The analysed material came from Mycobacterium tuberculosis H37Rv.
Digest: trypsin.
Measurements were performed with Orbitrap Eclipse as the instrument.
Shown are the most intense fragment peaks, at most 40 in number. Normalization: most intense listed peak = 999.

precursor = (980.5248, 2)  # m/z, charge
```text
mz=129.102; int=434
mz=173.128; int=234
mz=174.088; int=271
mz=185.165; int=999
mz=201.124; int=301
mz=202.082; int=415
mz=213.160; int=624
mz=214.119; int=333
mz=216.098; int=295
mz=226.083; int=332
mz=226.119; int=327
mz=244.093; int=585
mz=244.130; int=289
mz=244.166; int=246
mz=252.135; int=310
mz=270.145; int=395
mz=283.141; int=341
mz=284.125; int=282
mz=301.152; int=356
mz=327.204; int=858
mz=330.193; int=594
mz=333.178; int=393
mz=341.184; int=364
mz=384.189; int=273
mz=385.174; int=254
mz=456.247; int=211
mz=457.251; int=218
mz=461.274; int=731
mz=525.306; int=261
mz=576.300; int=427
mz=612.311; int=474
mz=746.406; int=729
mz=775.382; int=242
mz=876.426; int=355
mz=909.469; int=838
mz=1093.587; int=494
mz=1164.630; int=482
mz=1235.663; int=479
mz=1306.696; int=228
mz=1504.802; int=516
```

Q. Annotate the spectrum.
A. 185.165 a2; 327.204 b3; 909.469 y8; 461.274 y4; 746.406 y7; 213.160 b2; 244.093 internal-NE; 1504.802 y15; 1093.587 y10; 1164.630 y11; 1235.663 y12; 129.102 y1-H2O; 576.300 y5; 270.145 internal-PTA; 333.178 y3; 341.184 internal-PTAA; 301.152 internal-DKG; 214.119 internal-VN; 226.083 internal-NE-H2O; 252.135 internal-PTA-H2O; 216.098 internal-NE-CO; 244.130 internal-DK; 525.306 internal-PTAAAL; 1306.696 y13; 456.247 b4

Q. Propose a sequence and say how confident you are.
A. IVNEPTAAALAYGLDKGEK
ID confidence: 99%

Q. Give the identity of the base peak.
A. m/z 185.165 represents a2, namely the first 2 residues (IV), charge 1+, minus CO.

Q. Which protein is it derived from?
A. Chaperone protein DnaK (dnaK, P9WMJ9), residues 144 to 162.